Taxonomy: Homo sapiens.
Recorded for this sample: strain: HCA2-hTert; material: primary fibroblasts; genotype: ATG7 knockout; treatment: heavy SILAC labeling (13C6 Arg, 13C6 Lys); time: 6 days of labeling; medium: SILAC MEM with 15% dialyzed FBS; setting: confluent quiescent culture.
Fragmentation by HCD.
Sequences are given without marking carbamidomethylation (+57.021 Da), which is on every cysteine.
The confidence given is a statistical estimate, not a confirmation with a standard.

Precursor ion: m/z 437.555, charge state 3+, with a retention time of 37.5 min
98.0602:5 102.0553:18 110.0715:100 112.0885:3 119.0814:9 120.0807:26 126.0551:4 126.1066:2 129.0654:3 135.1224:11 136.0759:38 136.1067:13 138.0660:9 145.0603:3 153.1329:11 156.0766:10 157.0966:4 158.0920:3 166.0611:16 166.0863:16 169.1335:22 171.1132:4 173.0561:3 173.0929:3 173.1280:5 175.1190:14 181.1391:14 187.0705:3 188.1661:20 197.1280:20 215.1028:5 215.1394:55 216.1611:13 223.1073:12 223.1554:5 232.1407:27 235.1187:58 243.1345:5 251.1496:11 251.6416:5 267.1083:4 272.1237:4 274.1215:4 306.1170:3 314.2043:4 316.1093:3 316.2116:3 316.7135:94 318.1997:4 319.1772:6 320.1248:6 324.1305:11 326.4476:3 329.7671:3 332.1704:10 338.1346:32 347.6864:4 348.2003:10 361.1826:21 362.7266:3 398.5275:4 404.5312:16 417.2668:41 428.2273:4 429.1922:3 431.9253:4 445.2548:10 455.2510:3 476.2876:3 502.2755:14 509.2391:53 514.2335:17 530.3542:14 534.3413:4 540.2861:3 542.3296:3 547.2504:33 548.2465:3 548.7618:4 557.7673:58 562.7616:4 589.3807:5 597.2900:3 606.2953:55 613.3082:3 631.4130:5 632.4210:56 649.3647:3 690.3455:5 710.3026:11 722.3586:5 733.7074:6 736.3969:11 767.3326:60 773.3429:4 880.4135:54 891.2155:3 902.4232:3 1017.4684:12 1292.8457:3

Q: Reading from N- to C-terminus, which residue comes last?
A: Arginine (R).

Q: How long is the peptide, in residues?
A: The peptide is 12 residues long.

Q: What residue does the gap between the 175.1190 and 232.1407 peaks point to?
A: Spacing 57.0217 -> glycine (G), residue mass 57.0215.

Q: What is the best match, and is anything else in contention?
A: VPPHLGYGEEGR
Assignment confidence: 99%

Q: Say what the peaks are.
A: 102.0553 E immonium, 110.0715 H immonium, 112.0885 R-NH3 immonium, 136.0759 Y immonium, 158.0920 y1-NH3, 169.1335 a2, 171.1132 int. LG, 175.1190 y1, 187.0705 int. GE, 197.1280 b2, 223.1554 int. HL-CO, 232.1407 y2, 235.1187 int. PH, 251.1496 int. HL, 332.1704 int. PPH, 348.2003 int. PHL, 361.1826 y3, 404.5312 y11³⁺, 445.2548 int. PPHL, 502.2755 int. PPHLG, 509.2391 y9²⁺, 547.2504 y5, 548.7618 y10-H2O²⁺, 557.7673 y10²⁺, 597.2900 y11-H2O²⁺, 606.2953 y11²⁺, 710.3026 y6, 767.3326 y7, 880.4135 y8, 1017.4684 y9